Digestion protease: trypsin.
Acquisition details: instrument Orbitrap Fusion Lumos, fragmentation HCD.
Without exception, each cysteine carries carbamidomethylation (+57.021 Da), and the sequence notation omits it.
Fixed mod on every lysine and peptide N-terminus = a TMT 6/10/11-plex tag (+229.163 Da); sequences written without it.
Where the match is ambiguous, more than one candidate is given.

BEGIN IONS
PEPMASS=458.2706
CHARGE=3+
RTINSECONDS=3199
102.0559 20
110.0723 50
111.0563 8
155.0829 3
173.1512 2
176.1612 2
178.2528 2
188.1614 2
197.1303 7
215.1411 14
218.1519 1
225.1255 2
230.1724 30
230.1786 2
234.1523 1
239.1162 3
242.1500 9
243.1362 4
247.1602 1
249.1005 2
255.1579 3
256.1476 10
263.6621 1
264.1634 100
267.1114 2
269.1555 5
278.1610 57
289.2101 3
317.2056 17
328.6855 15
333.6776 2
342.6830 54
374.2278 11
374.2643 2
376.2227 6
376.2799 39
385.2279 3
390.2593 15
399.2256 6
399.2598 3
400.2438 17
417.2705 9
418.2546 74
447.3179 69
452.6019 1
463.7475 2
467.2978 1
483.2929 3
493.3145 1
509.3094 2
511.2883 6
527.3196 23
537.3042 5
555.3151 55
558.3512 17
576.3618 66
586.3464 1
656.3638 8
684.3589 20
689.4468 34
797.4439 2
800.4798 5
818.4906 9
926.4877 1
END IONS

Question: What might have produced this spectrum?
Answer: STHELEAK (99%)

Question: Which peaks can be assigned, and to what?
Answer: imm(E) (102.06), imm(H) (110.07), internal EL-28 (215.14), internal EL-18 (225.13), whole tag (230.17), internal TH (239.12), internal EL (243.14), internal HE-18 (249.10), internal HE (267.11), b3-18^2 (269.16), b3^2 (278.16), a1 (289.21), b1 (317.21), b4-18^2 (333.68), b4^2 (342.68), y1 (376.28), a2 (390.26), b5^2 (399.23), b2-18 (400.24), b2 (418.25), y2 (447.32), b6^2 (463.75), a3 (527.32), b3-18 (537.30), b3 (555.32), y3-18 (558.35), y3 (576.36), a4 (656.36), b4 (684.36), y4 (689.45), b5 (797.44), y5-18 (800.48), y5 (818.49), b6 (926.49)

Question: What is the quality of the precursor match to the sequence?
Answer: Error in ppm: +9.9 (calculated m/z 458.2661).